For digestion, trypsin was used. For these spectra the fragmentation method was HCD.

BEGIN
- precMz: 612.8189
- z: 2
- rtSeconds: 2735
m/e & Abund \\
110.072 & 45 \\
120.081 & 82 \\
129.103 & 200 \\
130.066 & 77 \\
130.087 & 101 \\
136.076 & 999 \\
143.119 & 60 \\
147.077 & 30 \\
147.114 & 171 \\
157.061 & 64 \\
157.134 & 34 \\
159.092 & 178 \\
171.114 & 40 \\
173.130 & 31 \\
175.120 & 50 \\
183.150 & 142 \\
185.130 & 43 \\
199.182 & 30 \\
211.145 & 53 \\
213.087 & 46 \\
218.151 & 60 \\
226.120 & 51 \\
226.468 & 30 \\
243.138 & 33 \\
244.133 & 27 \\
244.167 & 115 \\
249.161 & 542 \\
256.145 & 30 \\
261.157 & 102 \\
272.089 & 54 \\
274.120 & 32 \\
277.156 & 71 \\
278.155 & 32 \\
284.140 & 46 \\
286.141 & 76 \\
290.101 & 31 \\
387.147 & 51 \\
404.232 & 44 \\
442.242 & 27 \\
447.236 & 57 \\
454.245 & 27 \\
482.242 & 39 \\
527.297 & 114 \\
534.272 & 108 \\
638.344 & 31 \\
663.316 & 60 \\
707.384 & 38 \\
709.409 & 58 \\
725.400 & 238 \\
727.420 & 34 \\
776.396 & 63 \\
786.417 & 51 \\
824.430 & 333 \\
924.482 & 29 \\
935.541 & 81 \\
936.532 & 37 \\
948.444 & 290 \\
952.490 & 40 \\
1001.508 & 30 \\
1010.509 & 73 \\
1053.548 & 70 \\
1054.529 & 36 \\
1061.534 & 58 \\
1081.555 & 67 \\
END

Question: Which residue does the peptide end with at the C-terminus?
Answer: Lysine (K).

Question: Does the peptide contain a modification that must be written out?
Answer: No.

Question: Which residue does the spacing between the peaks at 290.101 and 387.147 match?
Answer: The spacing comes out at 97.046. That corresponds to proline (P), residue mass 97.053.

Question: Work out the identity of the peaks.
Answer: y1+ +K 147.114, y2+ +P 244.167, y4+ +PW 527.297, y6+ +PT 725.400, y8+ +PI 935.541, b3+ +SSD 290.101, b4+ +P 387.147, y1-H2O+ 129.103, y1-NH3+ 130.087, y6-H2O+ 707.384, b2-H2O+ 157.061, b3-H2O+ 272.089, a2+ 147.077, PTPW internal 482.242, imm(W) 159.092

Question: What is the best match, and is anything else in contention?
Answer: SSDPIPTPWPK
Posterior probability: 99%
Probably co-isolated: YLGDLESWNK, charge 2, m/z 612.80; its peaks: y2+ 261.157, b2+ 277.156, y3+ 447.236, y4+ 534.272, y5+ 663.316, y6+ 776.396, y8+ 948.444, y9+ 1061.534